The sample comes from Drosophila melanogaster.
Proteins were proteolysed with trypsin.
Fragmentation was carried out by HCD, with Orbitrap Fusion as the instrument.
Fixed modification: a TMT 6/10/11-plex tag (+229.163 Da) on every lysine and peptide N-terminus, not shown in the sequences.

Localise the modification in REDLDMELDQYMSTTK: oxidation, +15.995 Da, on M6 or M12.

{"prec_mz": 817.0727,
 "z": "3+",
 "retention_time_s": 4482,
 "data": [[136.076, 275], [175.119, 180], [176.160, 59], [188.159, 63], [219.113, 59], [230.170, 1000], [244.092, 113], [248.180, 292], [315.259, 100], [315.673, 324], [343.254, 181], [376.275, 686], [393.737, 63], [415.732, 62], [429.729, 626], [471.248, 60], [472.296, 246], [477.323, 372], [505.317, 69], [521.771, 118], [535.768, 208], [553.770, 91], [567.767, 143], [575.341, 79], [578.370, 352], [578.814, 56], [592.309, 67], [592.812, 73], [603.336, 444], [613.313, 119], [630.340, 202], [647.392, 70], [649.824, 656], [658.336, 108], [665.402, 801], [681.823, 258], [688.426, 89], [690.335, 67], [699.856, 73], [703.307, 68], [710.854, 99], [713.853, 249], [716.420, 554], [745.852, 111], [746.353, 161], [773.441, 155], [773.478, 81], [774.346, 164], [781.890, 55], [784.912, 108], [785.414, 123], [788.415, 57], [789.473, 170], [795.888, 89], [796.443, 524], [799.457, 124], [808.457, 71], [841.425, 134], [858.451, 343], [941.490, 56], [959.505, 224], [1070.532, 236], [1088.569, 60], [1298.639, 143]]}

Site assignment: M6 (REDLDM(ox)ELDQYMSTTK). On the basis of b9++ at 681.823, y5 at 796.443 and y6 at 959.505, the site that fits is M6, not M12.

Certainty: 99%
Fragment assignments: imm Y at 136.076, cleaved tag at 230.170, DQ internal at 244.092, b3++ at 315.673, y1 at 376.275, b5++ at 429.729, y6-H2O++ at 471.248, y2 at 477.323, y7-NH3++ at 535.768, b7++ at 567.767, y3 at 578.370, b3-NH3 at 613.313, b3 at 630.340, y4-H2O at 647.392, y9-NH3++ at 649.824, y9++ at 658.336, y4 at 665.402, b9++ at 681.823, y10-H2O++ at 713.853, b10++ at 745.852, b10++ M+1 at 746.353, y5 at 796.443, b5-NH3 at 841.425, b5 at 858.451, y6-H2O at 941.490, y6 at 959.505, y7-NH3 at 1070.532, y9-NH3 at 1298.639